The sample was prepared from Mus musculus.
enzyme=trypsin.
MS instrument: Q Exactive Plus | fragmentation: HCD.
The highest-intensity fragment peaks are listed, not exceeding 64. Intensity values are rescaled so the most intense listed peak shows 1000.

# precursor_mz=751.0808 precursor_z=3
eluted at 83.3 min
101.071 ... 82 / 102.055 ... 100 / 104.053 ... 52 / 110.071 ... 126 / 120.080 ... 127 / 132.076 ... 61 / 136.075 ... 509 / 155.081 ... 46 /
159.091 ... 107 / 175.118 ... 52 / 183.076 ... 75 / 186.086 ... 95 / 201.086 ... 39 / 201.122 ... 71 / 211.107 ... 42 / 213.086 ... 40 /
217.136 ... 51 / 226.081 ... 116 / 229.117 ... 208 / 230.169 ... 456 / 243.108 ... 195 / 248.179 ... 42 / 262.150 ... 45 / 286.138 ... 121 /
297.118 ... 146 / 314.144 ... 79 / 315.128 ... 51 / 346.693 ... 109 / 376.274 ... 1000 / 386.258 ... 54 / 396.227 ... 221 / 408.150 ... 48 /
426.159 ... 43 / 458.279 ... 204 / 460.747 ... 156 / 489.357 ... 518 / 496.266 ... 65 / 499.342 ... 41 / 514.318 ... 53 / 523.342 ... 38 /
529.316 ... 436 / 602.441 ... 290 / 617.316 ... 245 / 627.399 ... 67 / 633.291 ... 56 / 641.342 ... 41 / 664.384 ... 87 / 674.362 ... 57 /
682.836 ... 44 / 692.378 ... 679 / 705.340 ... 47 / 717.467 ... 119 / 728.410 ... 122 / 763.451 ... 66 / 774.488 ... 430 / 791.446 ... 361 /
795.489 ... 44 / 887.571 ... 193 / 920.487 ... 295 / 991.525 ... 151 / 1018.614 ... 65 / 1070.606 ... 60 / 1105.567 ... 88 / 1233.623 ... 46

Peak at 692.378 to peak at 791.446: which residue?
Observed 99.068, residue mass 99.068, matched to valine (V).

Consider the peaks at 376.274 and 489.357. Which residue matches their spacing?
With a residue mass of 113.084, leucine or isoleucine (L/I) matches the gap of 113.083.

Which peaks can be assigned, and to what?
376.274 -> y1, 692.378 -> b3, 489.357 -> y2, 136.075 -> immonium Y, 230.169 -> tag ion, 529.316 -> b2, 774.488 -> y5, 791.446 -> b4, 920.487 -> b5, 602.441 -> y3, 617.316 -> b8++, 396.227 -> b4++, 229.117 -> internal VE, 458.279 -> b1, 243.108 -> internal NQ, 887.571 -> y6, 460.747 -> b5++, 991.525 -> b6, 297.118 -> internal EAN-H2O, 286.138 -> internal LGD, 717.467 -> y4, 346.693 -> b3++, 102.055 -> immonium E, 186.086 -> internal AN, 1105.567 -> b7, 664.384 -> a3, 101.071 -> immonium Q, 314.144 -> internal ANQ, 183.076 -> internal EA-H2O, 201.122 -> internal VE-CO, 763.451 -> a4, 1018.614 -> y7, 496.266 -> b6++, 674.362 -> b3-H2O, 104.053 -> immonium M, 315.128 -> internal EAN, 1233.623 -> b8, 682.836 -> b9++, 211.107 -> internal VE-H2O, 201.086 -> internal EA

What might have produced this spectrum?
(+229.16)-K(+100.02)AYVEANQMLGDLIK(+229.16) [probable, 90%]

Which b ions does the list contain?
b1, b2, b3, b4, b5, b6, b7, b8 and b9.

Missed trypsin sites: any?
Zero.

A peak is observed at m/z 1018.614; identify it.
Ion y7 is the peak at m/z 1018.614: the last 7 residues (MLGDLIK), charge 1+.

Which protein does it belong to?
Pyruvate carboxylase, mitochondrial (Pc, Q05920), residues 892 to 906; the same sequence is also encoded elsewhere (other genes: 1).